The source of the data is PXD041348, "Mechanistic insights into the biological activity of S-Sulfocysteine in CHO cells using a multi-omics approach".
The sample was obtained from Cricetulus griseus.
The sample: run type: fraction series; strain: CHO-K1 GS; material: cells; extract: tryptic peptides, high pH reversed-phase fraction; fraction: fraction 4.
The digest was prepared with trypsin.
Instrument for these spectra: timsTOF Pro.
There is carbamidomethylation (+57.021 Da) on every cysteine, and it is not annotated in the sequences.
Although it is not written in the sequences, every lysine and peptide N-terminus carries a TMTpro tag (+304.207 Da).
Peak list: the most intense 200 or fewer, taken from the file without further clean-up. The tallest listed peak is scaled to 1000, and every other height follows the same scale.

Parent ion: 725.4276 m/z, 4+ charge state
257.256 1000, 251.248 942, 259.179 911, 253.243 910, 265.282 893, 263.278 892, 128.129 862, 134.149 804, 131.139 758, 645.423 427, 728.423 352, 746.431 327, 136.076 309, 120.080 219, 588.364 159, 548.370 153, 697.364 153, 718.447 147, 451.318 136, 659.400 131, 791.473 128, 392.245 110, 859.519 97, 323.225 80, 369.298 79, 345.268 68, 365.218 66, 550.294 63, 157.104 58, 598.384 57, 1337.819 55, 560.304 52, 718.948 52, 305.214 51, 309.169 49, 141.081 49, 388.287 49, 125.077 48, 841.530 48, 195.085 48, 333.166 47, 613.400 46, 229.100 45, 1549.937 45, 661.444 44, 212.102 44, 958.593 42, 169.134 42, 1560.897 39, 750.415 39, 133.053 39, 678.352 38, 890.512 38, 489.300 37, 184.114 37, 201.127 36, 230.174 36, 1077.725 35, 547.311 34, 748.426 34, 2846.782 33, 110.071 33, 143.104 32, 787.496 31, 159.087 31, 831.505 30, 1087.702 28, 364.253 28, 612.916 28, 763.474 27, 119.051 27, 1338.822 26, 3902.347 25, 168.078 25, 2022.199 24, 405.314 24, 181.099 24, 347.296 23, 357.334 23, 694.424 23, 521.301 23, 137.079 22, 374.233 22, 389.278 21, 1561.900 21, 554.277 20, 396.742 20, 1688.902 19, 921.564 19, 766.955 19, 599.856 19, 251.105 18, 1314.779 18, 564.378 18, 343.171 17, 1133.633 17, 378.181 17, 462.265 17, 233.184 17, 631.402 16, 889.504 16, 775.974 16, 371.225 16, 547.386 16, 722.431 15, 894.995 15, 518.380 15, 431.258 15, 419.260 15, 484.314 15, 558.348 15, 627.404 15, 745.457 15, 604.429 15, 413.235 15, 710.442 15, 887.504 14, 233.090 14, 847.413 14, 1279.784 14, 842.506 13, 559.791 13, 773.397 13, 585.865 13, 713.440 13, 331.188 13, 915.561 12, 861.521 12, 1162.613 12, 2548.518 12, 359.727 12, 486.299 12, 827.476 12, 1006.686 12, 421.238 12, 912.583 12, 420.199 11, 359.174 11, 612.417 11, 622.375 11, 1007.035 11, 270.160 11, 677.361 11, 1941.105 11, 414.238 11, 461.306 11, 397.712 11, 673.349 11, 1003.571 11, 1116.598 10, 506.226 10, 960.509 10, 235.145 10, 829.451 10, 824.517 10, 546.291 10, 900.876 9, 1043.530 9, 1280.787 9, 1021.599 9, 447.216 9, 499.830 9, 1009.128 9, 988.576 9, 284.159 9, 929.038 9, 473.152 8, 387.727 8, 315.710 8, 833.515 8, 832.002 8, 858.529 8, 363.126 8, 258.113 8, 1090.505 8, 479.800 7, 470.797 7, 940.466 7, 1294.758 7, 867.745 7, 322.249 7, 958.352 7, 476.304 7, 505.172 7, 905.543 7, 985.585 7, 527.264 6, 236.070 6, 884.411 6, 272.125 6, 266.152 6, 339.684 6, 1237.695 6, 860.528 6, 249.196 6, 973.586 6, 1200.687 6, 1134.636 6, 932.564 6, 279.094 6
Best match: SPVASIVYDLNPNFKPPK
Match confidence: almost certain
Molecular formula: C117[13C]21H219N25[15N]6O35; Monoisotopic mass: 2897.6837 Da; Intensity explained: 38%; Backbone bonds with an ion: 13 of 17; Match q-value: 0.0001; Stretches of unproven order: Y8-L10, P12-F14
Peaks accounted for: 120.080 [immonium F] | 128.129 [tag reporter] | 131.139 [tag reporter] | 134.149 [tag reporter] | 136.076 [immonium Y] | 137.079 [immonium Y isotope] | 305.214 [whole tag] | 364.253 [a(1)] | 371.225 [int VASI] | 392.245 [b(1)] | 451.318 [y(1)] | 461.306 [a(2)] | 489.300 [b(2)] | 506.226 [int YDLN] | 548.370 [y(2)] | 588.364 [b(3)] | 645.423 [y(3)] | 659.400 [b(4)] | 718.447 [y(7)++] | 718.948 [y(7)++ isotope] | 728.423 [b(5)-H2O] | 746.431 [b(5)] | 766.955 [y(8)-NH3++] | 791.473 [int PNFK] | 859.519 [b(6)] | 860.528 [b(6) isotope] | 958.593 [b(7)] | 1077.725 [y(4)] | 1549.937 [y(8)] | 1941.105 [y(11)]